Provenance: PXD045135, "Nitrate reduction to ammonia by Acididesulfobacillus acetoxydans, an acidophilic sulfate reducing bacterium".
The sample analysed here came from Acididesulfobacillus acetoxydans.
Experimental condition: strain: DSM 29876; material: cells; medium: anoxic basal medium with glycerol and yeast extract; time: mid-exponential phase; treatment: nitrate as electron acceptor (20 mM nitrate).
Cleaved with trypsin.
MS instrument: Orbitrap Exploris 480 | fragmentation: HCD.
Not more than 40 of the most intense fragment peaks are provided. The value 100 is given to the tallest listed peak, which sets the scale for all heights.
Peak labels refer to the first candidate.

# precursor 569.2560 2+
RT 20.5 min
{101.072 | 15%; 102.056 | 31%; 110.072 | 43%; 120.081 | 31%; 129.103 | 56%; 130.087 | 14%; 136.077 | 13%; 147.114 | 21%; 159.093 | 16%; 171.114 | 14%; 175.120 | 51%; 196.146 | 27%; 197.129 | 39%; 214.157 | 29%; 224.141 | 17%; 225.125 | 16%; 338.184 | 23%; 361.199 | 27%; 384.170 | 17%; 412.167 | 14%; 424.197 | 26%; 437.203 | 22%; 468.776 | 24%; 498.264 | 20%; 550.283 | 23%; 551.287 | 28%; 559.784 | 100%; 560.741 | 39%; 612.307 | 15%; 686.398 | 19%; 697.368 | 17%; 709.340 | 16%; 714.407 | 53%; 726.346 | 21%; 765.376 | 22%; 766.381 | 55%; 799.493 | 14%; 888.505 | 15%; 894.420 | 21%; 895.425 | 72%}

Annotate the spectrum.
* 175.12 = y1
* 361.20 = y2
* 498.26 = y3
* 612.31 = y4
* 726.35 = y5
* 412.17 = b4
* 384.17 = a4
* 560.74 = precursor-NH3++
* 101.07 = immonium Q
* 110.07 = immonium H
* 159.09 = immonium W

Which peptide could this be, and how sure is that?
(-17.03)-QGGWNNHWR
Probability correct: 0.99

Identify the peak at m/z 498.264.
At m/z 498.264 the ion is y3, which denotes the last 3 residues (HWR), charge 1+.

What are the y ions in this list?
y1, y2, y3, y4 and y5.